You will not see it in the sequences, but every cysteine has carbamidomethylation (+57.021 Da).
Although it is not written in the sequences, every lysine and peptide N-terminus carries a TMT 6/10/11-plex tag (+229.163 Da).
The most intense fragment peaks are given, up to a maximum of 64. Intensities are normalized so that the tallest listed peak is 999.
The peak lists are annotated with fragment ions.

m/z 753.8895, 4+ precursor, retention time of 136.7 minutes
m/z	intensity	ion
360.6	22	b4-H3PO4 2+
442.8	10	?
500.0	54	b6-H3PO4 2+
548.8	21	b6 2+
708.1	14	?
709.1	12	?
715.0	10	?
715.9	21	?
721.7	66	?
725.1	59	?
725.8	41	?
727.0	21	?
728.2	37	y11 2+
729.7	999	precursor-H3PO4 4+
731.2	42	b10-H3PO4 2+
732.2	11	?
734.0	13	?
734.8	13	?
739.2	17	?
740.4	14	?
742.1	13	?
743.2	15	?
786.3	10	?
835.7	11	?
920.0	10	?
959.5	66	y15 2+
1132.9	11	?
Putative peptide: RQHS[Phospho]YDTFVDLQKEEAALAPR (fairly high, 85%)
PTMs: phosphorylation on S4; Formula: C124[13C]8H209N34[15N]2O42P; Precursor error: +0.6 ppm; Cleavages seen: 2 of 20; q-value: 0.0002; Protein match: Glutamate receptor ionotropic, NMDA 2B (Grin2b, Q01097)

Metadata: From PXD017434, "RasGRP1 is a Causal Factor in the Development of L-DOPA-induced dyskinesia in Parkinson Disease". Species: Mus musculus. Conditions of this sample: material: striatum; treatment: L-DOPA; extract: phosphopeptide enrichment (Fe-NTA). Enzyme: trypsin. The instrument in this experiment was Orbitrap Fusion; ions were fragmented by CID. MS2 resolution: low (0.5 m/z tolerance).